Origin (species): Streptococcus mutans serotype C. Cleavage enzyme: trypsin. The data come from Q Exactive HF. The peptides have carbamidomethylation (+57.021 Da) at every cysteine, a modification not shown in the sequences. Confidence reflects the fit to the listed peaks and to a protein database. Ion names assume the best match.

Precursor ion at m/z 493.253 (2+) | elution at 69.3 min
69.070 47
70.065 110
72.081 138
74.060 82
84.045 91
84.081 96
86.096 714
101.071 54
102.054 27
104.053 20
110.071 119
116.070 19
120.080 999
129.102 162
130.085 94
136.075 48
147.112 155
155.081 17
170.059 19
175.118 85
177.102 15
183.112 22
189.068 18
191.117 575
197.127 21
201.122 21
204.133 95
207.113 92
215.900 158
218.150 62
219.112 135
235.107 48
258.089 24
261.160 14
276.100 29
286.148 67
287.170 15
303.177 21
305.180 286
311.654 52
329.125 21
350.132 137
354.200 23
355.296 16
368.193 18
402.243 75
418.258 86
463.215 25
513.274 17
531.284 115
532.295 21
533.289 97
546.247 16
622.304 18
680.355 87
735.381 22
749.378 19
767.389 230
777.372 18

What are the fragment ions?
[(147.112, "y1"), (204.133, "y2"), (305.180, "y3"), (533.289, "y5"), (680.355, "y6"), (767.389, "y7"), (219.112, "b2"), (129.102, "y1-18"), (130.085, "y1-17"), (287.170, "y3-18"), (201.122, "y4-17(2+)"), (749.378, "y7-18"), (191.117, "a2"), (207.113, "int. FS-28"), (235.107, "int. FS"), (350.132, "int. SFD"), (463.215, "int. SFDL"), (74.060, "Imm-T"), (84.081, "Imm-K-17"), (86.096, "Imm-L/I"), (120.080, "Imm-F")]

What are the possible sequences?
AFSFDLTGK
Posterior probability: 99%

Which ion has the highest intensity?
The ion observed at m/z 120.080 is Imm-F. It represents the immonium ion of phenylalanine.

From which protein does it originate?
UDP-N-acetylmuramoyl-L-alanyl-D-glutamate--L-lysine ligase (murE, Q8DST2), residues 278 to 286.

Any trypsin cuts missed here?
No missed cleavages.

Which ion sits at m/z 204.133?
For m/z 204.133, the assignment is y2: the last 2 residues (GK), charge 1+.